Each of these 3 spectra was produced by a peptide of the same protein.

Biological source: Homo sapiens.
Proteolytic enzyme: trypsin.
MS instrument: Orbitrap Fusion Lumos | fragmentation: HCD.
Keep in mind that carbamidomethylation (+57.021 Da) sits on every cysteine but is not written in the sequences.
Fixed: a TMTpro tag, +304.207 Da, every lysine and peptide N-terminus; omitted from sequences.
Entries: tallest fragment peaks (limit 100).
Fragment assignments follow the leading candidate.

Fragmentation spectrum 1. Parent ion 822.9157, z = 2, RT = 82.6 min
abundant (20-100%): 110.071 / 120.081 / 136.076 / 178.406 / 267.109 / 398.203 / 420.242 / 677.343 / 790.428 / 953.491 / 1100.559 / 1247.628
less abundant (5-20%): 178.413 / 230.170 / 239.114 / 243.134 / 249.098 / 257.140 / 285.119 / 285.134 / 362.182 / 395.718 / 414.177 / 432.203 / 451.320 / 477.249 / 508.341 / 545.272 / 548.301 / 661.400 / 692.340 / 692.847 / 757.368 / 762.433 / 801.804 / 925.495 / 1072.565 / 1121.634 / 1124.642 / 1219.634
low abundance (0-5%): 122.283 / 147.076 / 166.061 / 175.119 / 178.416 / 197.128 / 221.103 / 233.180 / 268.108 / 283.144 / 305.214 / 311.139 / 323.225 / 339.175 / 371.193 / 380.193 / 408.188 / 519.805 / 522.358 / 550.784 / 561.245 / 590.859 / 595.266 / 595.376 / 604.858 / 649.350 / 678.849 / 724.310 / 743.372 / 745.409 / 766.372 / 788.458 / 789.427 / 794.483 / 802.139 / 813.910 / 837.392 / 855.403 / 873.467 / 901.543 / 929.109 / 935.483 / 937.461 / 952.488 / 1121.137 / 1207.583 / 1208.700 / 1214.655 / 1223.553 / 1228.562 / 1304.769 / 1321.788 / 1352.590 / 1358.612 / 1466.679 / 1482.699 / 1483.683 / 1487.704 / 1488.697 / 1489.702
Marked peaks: 398.203 y3 +HEL | 545.272 y4 +F | 692.340 y5 +F | 855.403 y6 +Y | 420.242 b1 +D | 548.301 b2 +Q | 677.343 b3 +E | 790.428 b4 +L | 953.491 b5 +Y | 1100.559 b6 +F | 1247.628 b7 +F | 692.847 b8 2+ +H | 757.368 b9 2+ +E | 243.134 y2-H2O | 380.193 y3-H2O | 837.392 y6-H2O | 1207.583 y9-H2O | 935.483 b5-H2O | 649.350 a3 | 762.433 a4 | 925.495 a5 | 1072.565 a6 | 1219.634 a7 | 813.910 prec-H2O 2+ | 239.114 int(HE-CO) | 249.098 int(HE-H2O) | 257.140 int(FH-CO) | 267.109 int(HE) | 283.144 int(YF-CO) | 285.134 int(FH) | 311.139 int(YF) | 371.193 int(QEL) | 414.177 int(FHE) | 432.203 int(FFH) | 561.245 int(FFHE) | 595.266 int(YFFH) | 110.071 imm. H | 120.081 imm. F | 136.076 imm. Y | 305.214 whole tag
Top candidate: DQELYFFHEL (almost certain, 99%)

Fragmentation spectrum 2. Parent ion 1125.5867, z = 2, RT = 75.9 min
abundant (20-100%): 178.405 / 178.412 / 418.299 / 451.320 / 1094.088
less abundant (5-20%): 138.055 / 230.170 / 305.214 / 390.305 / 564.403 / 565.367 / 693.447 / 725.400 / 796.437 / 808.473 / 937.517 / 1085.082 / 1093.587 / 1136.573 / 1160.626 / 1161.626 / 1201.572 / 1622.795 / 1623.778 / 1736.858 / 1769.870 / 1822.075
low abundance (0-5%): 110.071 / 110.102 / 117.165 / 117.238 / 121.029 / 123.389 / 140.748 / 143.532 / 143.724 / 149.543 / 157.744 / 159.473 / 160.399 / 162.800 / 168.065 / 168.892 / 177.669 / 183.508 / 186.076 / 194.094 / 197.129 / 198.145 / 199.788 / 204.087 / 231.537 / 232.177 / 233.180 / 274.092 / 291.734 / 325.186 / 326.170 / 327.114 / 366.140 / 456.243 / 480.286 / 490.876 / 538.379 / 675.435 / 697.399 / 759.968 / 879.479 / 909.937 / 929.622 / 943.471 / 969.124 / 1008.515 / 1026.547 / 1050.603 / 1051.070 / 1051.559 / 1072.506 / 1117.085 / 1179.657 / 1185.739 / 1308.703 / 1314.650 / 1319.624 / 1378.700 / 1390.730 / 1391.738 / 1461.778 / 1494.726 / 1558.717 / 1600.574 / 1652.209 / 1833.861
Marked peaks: 451.320 y1 +K | 564.403 y2 +I | 693.447 y3 +E | 808.473 y4 +D | 937.517 y5 +E | 1050.603 y6 +I | 418.299 b1 +I | 565.367 b2 +F | 725.400 b3 +C | 796.437 b4 +A | 943.471 b5 +M[Oxidation] | 1072.506 b6 +E | 675.435 y3-H2O | 1161.626 y7-NH3 | 1461.778 y10-CH4SO | 879.479 b5-CH4SO | 1008.515 b6-CH4SO | 1136.573 b7-CH4SO | 1378.700 b9-CH4SO | 390.305 a1 | 697.399 a3 | 1093.587 prec-CH4SO 2+ | 305.214 whole tag
Top candidate: IFCAM[Oxidation]EQIEDEIK (almost certain, 99%)

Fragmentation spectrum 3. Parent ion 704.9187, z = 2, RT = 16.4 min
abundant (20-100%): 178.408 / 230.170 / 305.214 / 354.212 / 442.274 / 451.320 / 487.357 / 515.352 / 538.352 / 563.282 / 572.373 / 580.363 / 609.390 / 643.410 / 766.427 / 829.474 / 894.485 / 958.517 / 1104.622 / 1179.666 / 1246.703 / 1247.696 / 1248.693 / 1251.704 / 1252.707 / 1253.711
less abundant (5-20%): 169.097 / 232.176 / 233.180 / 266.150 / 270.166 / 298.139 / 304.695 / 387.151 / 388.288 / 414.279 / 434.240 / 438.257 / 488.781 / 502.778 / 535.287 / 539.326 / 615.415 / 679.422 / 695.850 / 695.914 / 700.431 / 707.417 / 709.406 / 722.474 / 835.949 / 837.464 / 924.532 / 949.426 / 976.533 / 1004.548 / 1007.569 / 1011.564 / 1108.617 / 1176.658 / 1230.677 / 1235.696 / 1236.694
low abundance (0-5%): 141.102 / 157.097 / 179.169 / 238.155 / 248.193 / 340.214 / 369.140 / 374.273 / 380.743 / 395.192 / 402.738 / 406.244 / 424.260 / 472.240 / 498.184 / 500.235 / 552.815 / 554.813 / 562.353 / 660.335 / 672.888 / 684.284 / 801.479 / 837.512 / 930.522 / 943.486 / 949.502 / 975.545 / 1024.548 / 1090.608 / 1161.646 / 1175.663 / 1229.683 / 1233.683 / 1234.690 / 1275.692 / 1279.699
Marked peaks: 451.320 y1 +K | 580.363 y2 +E | 709.406 y3 +E | 766.427 y4 +G | 837.464 y5 +A | 894.485 y6 +G | 1007.569 y7 +I | 515.352 b2 +PI | 572.373 b3 +G | 643.410 b4 +A | 700.431 b5 +G | 829.474 b6 +E | 958.517 b7 +E | 562.353 y2-H2O | 374.273 a1 | 487.357 a2 | 615.415 a4 | 801.479 a6 | 930.522 a7 | 695.914 prec-H2O 2+ | 387.151 int(AGEE) | 305.214 whole tag
Top candidate: PIGAGEEK (almost certain, 99%)

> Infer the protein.
Threonine--tRNA ligase 1, cytoplasmic (TARS1, P26639).

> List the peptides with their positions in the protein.
PIGAGEEK (19-26), DQELYFFHEL (329-338), IFCAMEQIEDEIK (465-477).

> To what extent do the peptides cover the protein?
Coverage: 31 of 723 residues, 4%.